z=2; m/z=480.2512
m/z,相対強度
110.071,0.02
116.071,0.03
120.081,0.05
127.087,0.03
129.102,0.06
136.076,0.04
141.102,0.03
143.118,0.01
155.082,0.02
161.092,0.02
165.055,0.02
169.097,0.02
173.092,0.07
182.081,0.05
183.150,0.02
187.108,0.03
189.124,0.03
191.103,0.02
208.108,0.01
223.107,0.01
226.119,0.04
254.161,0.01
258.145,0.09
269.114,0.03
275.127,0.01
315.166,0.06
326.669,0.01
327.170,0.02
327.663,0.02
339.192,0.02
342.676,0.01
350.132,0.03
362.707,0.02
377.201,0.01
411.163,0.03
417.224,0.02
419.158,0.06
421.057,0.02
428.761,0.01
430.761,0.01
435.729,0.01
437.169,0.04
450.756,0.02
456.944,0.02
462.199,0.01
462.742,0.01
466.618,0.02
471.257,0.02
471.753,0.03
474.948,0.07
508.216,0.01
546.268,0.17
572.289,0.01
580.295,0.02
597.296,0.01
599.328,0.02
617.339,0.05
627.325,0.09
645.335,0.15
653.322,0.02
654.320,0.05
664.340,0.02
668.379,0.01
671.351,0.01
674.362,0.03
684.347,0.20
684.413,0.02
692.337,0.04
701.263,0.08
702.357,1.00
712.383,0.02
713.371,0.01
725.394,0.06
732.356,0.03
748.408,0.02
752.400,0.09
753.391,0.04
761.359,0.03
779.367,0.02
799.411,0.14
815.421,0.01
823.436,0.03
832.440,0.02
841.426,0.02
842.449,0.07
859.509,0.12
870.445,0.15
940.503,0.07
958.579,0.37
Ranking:
- RPYEVGPAA: very high, 99%
Mods: none
Chemical formula: C43H66N12O13
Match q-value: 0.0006
Neutral mass: 958.488 Da
Peak assignments: 702.357 -> b_6, 684.347 -> b_6-H2O, 546.268 -> b_4, 645.335 -> b_5, 870.445 -> b_8, 799.411 -> b_7, 627.325 -> b_5-H2O, 258.145 -> y_3, 842.449 -> a_8, 315.166 -> y_4, 617.339 -> a_5, 136.076 -> imm Y, 226.119 -> int GPA, 674.362 -> a_6, 141.102 -> int PA-CO, 127.087 -> int GP-CO, 155.082 -> int GP, 169.097 -> int PA, 161.092 -> y_2, 417.224 -> b_3, 254.161 -> b_2, 435.729 -> b_8++, 342.676 -> b_6-H2O++

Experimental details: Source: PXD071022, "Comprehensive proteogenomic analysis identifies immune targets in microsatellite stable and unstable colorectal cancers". The sample material stems from Homo sapiens. Measurement was carried out with no protease digestion. Mass spectrometer: Orbitrap Ascend.